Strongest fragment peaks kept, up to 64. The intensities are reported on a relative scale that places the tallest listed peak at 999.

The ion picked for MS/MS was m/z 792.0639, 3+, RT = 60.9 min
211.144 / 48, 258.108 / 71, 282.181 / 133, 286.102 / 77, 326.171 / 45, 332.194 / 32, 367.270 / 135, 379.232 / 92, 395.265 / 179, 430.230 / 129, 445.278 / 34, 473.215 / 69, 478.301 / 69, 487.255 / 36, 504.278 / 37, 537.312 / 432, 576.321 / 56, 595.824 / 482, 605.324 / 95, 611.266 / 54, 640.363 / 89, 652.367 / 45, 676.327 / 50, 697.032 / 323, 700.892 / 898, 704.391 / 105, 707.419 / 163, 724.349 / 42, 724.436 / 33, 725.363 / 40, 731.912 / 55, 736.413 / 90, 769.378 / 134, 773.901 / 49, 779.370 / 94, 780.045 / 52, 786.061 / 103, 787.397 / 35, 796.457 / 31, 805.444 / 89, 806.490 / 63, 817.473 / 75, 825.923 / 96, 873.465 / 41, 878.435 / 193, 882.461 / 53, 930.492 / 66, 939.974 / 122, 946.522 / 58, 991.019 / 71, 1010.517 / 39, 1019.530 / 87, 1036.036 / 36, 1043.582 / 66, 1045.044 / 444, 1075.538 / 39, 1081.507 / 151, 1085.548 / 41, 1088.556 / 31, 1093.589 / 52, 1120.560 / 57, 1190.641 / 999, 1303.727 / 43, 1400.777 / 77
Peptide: (+26.02)-DGSPLDLLSVHETSQEPLPEGK, probability 35%
Ions assigned: 430.230 = y4, 640.363 = y6, 1085.548 = y10, 676.327 = y12^2, 769.378 = y14^2, 825.923 = y15^2, 882.461 = y16^2, 939.974 = y17^2, 1045.044 = y19^2, 697.032 = y19^3, 1088.556 = y20^2, 286.102 = b3, 611.266 = b6, 724.349 = b7, 873.465 = y16-H2O^2, 1036.036 = y19-H2O^2, 258.108 = a3, 786.061 = p-H2O^3, 326.171 = PLD internal

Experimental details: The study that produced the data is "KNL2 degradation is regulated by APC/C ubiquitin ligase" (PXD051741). Material from Arabidopsis thaliana was analysed. Sample details: extract: IgG bead affinity purification, in-gel tryptic digest. Proteolysis was carried out with trypsin. The experiment used maXis as its mass spectrometer.